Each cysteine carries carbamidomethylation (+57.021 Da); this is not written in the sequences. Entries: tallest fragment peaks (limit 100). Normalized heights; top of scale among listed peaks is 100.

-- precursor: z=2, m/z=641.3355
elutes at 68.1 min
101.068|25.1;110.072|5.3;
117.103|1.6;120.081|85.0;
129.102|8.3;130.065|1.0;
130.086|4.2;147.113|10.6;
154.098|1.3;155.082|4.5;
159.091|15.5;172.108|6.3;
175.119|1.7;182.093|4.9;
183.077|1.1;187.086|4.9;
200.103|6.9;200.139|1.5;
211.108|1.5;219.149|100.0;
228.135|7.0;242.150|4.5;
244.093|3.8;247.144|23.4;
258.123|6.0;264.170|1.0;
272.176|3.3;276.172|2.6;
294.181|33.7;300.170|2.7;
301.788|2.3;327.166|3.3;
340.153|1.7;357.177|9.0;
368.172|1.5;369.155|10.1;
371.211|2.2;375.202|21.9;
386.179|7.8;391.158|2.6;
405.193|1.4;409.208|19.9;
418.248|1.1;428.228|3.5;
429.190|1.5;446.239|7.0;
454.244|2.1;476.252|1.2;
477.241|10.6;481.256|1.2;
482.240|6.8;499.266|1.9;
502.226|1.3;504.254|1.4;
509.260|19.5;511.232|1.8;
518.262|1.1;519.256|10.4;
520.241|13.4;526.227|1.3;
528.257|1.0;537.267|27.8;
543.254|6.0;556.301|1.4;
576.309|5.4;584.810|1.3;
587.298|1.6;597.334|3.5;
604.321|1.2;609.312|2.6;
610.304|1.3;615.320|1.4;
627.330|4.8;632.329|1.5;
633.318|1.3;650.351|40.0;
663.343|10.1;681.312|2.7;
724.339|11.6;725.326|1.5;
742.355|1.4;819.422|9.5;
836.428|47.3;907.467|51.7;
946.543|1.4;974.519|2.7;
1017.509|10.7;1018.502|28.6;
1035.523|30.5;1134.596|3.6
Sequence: FVQAWLQDFK
Certainty: 0.99
Elemental formula: C63H88N14O15
Share of listed intensity explained: 80%
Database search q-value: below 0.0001
Source protein: Uncharacterized protein (SMACR_01511, A0A8S8ZJU7)
Location: 535-544
Protein's organism: Sordaria macrospora
Cleavage: one end was not made by the enzyme
Residues whose order the peaks leave open: none
Fragment annotation: y1 147.113, y2 294.181, y3 409.208, y4 537.267, y5 650.351, y6 836.428, y7 907.467, y8 1035.523, y8^2+ 518.262, y9 1134.596, b2 247.144, b3 375.202, b4 446.239, y1-18 129.102, y1-17 130.086, y2-18 276.172, y4-18 519.256, y4-17 520.241, y5-17 633.318, y8-18 1017.509, y8-17 1018.502, y8-18^2+ 509.260, b4-18 428.228, a2 219.149, a4 418.248, internal QA-28 172.108, internal QA 200.103, internal VQ-28 200.139, internal VQ 228.135, internal LQ 242.150, internal QD 244.093, internal AW 258.123, internal WL-28 272.176, internal WL 300.170, internal LQD 357.177, internal AWL 371.211, internal QAW 386.179, internal QAWL 499.266, internal WLQD 543.254, imm. F 120.081, imm. W 159.091

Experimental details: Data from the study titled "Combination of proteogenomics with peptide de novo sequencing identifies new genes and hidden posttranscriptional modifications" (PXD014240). The sample derives from Sordaria macrospora. Experimental condition: strain: R19027 (wild type); genotype: wild type; genome: PRJNA391581; material: mycelium; time: 7 days; medium: BMM liquid medium; method: trypsin digestion, pH 8. Digestion of the proteins employed trypsin.